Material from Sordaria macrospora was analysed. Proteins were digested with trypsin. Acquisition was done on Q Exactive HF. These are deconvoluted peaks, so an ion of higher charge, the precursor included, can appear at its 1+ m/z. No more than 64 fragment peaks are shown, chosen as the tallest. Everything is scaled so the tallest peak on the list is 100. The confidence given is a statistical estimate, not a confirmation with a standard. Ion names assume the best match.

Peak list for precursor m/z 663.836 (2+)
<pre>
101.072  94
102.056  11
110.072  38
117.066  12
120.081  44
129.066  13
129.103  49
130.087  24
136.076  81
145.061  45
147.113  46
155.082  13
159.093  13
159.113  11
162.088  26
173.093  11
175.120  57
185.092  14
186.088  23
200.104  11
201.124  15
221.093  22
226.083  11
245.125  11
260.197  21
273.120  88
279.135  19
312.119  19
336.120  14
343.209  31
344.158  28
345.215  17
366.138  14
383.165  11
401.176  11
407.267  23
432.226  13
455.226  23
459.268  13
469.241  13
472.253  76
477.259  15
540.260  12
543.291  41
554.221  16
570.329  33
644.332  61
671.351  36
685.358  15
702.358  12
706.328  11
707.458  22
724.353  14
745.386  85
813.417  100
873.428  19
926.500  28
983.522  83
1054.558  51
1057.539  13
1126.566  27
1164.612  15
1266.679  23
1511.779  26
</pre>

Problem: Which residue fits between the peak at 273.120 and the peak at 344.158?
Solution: A difference of 71.038 is observed; it matches alanine (A), residue mass 71.037.

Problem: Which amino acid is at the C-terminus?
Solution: Lysine, written K.

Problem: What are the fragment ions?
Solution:
m/z 147.113: y1 +K
m/z 260.197: y2 +I
m/z 407.267: y3 +F
m/z 570.329: y4 +Y
m/z 685.358: y5 +D
m/z 813.417: y7 +GA
m/z 926.500: y8 +L
m/z 983.522: y9 +G
m/z 1054.558: y10 +A
m/z 145.061: b2 +SG
m/z 273.120: b3 +Q
m/z 344.158: b4 +A
m/z 401.176: b5 +G
m/z 129.103: y1-H2O
m/z 130.087: y1-NH3
m/z 1164.612: y11-H2O
m/z 383.165: b5-H2O
m/z 117.066: a2
m/z 245.125: a3
m/z 129.066: internal AG
m/z 186.088: internal GQ
m/z 200.104: internal QA
m/z 101.072: immonium Q
m/z 120.081: immonium F
m/z 136.076: immonium Y

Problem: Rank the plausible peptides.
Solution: SGQAGLGADYFIK (0.99)

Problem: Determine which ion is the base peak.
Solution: m/z 813.417 is y7: the last 7 residues (GADYFIK), charge 1+.

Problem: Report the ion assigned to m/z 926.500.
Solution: At m/z 926.500: y8, corresponding to the last 8 residues (LGADYFIK), charge 1+.

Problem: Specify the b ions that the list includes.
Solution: b2, b3, b4 and b5.

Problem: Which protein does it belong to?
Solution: Importin N-terminal domain-containing protein (SMACR_04482, A0A8S9A044), residues 791 to 803.